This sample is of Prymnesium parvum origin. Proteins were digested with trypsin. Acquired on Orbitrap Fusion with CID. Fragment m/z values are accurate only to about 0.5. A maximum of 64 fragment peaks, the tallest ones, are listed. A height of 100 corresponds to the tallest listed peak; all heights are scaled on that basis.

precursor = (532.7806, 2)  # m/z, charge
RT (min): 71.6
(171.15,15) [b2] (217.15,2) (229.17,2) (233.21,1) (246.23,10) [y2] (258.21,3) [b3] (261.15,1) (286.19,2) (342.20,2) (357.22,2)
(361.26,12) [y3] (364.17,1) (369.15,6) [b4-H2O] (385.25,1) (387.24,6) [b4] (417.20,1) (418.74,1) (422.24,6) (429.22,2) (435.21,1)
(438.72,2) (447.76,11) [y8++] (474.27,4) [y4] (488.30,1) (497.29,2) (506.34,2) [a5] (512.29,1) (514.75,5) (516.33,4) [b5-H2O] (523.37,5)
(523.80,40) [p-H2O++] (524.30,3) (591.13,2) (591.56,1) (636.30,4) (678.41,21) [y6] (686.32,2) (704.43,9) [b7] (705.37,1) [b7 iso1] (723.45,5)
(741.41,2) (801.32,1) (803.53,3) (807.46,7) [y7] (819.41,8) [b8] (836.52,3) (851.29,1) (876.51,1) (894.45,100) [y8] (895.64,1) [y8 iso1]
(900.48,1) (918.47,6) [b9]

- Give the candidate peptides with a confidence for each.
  {"AVSEFGIDVK": "confident, 99%"}

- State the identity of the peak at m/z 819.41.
  m/z 819.41 corresponds to b8, i.e. the first 8 residues (AVSEFGID), charge 1+.

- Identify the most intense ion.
  That peak, m/z 894.45, is y8: the last 8 residues (SEFGIDVK), charge 1+.

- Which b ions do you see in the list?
  b2, b3, b4, b7, b8 and b9.